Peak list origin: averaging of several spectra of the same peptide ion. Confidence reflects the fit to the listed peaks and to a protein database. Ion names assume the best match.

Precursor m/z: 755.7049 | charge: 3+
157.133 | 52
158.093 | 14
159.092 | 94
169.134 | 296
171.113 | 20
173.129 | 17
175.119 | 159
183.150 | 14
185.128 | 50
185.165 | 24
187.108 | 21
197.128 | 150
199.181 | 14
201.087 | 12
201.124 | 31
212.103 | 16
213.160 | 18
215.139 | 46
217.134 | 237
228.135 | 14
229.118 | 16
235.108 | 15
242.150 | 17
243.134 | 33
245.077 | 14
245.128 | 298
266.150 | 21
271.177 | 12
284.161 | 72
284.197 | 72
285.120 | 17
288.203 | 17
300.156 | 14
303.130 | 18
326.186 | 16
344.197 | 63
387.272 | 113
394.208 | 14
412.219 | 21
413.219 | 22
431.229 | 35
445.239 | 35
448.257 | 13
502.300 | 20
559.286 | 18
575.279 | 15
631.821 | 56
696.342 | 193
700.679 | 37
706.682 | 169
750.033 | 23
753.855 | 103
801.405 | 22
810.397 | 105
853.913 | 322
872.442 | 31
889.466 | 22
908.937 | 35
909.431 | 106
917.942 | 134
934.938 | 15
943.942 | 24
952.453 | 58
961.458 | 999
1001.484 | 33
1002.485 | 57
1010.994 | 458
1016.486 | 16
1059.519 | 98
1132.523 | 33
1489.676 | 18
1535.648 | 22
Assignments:
* 175.119 = y1 +R
* 288.203 = y2 +I
* 387.272 = y3 +V
* 502.300 = y4 +D
* 889.466 = y7 +AC(cam)R
* 445.239 = y7^2
* 575.279 = y9^2 +ME
* 631.821 = y10^2 +L
* 696.342 = y11^2 +E
* 753.855 = y12^2 +D
* 810.397 = y13^2 +I
* 853.913 = y14^2 +S
* 917.942 = y15^2 +Q
* 961.458 = y16^2 +S
* 1010.994 = y17^2 +V
* 1059.519 = y18^2 +P
* 706.682 = y18^3
* 245.128 = b2 +FP
* 344.197 = b3 +V
* 431.229 = b4 +S
* 559.286 = b5 +Q
* 158.093 = y1-NH3
* 271.177 = y2-NH3
* 801.405 = y6-NH3
* 872.442 = y7-NH3
* 1001.484 = y8-NH3
* 1132.523 = y9-NH3
* 1489.676 = y12-NH3
* 908.937 = y15-H2O^2
* 909.431 = y15-NH3^2
* 952.453 = y16-H2O^2
* 1002.485 = y17-NH3^2
* 326.186 = b3-H2O
* 413.219 = b4-H2O
* 217.134 = a2
* 750.033 = p-NH3^3
* 169.134 = PV-CO internal
* 173.129 = SI-CO internal
* 185.165 = VI-CO internal
* 187.108 = VS internal
* 197.128 = PV internal
* 201.087 = EA internal
* 201.124 = SI internal
* 213.160 = VI internal
* 215.139 = EL-CO internal
* 229.118 = ID internal
* 243.134 = EL internal
* 245.077 = DE internal
* 266.150 = PVS-H2O internal
* 284.161 = PVS internal
* 285.120 = SQS-H2O internal
* 303.130 = SQS internal
* 412.219 = PVSQ internal
Best match: FPVSQSIDELMEAC(cam)RDVIR, 99%
Matched intensity: 90%
Cleavages seen: 15 of 18
Source protein: Branched-chain-amino-acid aminotransferase (ilvE, P0AB80)
Location: 70-88
Species: Escherichia coli
Residues the ladder does not order: M11-E12, A13-R15

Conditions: Derived from Escherichia coli. The data were collected using HCD fragmentation.